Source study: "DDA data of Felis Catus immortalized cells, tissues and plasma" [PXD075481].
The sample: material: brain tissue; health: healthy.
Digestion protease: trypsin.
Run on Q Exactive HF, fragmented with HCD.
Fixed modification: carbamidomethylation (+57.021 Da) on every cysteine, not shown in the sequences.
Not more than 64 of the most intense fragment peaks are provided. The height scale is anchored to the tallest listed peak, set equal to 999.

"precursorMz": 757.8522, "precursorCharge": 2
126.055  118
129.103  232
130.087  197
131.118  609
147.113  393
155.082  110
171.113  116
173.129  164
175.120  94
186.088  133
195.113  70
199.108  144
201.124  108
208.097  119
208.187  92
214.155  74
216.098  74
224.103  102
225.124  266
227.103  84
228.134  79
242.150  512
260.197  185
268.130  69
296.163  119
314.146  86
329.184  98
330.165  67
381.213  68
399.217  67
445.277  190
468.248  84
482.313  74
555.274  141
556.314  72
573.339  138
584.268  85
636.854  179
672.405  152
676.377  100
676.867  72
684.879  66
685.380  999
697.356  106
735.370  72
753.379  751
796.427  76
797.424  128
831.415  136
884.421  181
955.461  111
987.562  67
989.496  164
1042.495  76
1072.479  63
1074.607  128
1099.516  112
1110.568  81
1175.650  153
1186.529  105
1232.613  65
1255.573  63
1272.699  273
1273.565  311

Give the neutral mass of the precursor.
First m/z − 1.00728, then × 2: 1513.690 Da.

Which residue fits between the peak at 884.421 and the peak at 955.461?
Here the gap is 71.040, a match for alanine (A) with its residue mass of 71.037.

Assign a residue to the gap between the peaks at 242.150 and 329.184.
Delta = 87.034; match: serine (S) (residue mass 87.032).

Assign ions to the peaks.
  147.113 y1 +K
  381.213 y3 +SF
  468.248 y4 +S
  555.274 y5 +S
  753.379 y7 +PT
  884.421 y8 +M
  955.461 y9 +A
  1042.495 y10 +S
  1099.516 y11 +G
  1186.529 y12 +S
  1273.565 y13 +S
  242.150 b2 +LQ
  329.184 b3 +S
  129.103 y1-H2O
  130.087 y1-NH3
  735.370 y7-H2O
  1255.573 y13-H2O
  225.124 b2-NH3
  214.155 a2
  216.098 internal-GSA

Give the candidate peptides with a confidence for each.
LQSSGSAMPTSSSFK
Probability: 0.90

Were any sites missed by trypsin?
The peptide contains none.